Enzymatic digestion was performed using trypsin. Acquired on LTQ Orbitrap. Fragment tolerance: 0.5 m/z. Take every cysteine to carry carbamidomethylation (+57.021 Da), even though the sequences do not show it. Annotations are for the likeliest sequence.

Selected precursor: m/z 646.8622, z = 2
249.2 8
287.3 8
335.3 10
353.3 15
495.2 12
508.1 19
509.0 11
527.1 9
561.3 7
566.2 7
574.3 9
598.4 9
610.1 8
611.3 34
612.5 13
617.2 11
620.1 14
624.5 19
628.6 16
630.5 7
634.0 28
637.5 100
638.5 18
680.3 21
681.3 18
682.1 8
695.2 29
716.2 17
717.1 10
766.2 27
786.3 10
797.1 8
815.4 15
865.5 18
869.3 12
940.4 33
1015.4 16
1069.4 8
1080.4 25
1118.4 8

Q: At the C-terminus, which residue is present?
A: K, lysine.

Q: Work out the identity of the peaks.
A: y3 +EAK[Label:13C(6)] (353.3), y5 +AA (495.2), y6 +E (624.5), y7 +A (695.2), y8 +A (766.2), y9 +V (865.5), y12 +SGA (1080.4), b6 (527.1), b7 +A (598.4), b10 +AEA (869.3), b11 +A (940.4), b12 +E (1069.4), prec-H2O++ (637.5)

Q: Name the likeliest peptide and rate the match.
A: VLSGAVAAEAAEAK[Label:13C(6)] (prob. 0.99)

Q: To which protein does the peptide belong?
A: Spliceosome associated factor 3, U4/U6 recycling protein (Sart3, Q9JLI8), residues 38 to 51.